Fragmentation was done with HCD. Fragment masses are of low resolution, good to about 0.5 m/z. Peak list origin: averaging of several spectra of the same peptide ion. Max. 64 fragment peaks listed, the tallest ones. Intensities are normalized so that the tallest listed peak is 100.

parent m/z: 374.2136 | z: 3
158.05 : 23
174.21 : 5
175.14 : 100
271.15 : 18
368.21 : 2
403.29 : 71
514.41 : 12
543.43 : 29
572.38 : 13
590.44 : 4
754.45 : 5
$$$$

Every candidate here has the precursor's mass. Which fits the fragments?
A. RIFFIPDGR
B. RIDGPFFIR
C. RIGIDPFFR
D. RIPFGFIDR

Best fit: D
Matched fragment ions of the b and y series: 2 for A, 2 for B, 1 for C and 4 for D.

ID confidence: 0.99
Labelled peaks:
158.05,y1-17
175.14,y1
403.29,y3
514.41,b4
543.43,a5
590.44,y5-17
754.45,y6